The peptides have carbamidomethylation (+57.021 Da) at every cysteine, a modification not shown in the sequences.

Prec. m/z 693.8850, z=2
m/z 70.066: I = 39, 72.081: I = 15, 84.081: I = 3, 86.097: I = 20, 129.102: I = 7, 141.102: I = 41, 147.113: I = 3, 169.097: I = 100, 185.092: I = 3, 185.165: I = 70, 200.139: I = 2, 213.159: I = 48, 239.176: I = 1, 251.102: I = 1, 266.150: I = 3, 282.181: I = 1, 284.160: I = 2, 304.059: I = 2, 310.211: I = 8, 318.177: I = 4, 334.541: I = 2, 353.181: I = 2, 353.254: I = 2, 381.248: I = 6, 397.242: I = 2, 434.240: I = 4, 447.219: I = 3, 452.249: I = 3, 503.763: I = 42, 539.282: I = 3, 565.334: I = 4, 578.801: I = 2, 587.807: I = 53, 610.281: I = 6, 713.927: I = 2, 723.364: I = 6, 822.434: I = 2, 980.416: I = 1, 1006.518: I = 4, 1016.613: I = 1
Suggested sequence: VLPAPSVIYEGNK
Confidence in the match: 0.99
Could also be: n/a
Modified residues: none; Formula: C64H103N15O19; Calculated mass: 1385.7555 Da; Bonds covered: 9 of 12; From protein: Argonaute (CNAG_04609, J9VW13); Residues: 470-482; Species: Cryptococcus neoformans
Peak labels:
147.113	y1
318.177	y3
447.219	y4
610.281	y5
723.364	y6
822.434	y7
1006.518	y9
503.763	y9²⁺
539.282	y10²⁺
587.807	y11²⁺
213.159	b2
310.211	b3
381.248	b4
565.334	b6
129.102	y1-H2O
353.181	y6-H2O²⁺
578.801	y11-H2O²⁺
185.165	a2
353.254	a4
141.102	int PA-CO
169.097	int PA
185.092	int PS
266.150	int PAP
282.181	int LPA
284.160	int PSV
397.242	int PSVI
452.249	int PAPSV
70.066	imm P
72.081	imm V
84.081	imm K-NH3
86.097	imm L/I

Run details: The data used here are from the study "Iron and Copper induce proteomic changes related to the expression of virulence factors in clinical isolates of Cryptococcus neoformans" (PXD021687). This sample is of Cryptococcus neoformans VNI origin. The sample: strain: clinical isolate 2807 (VNI); material: cytoplasmic protein extract of yeast cells; medium: minimal medium. Peptides were generated by digestion with trypsin. Run on Q Exactive HF.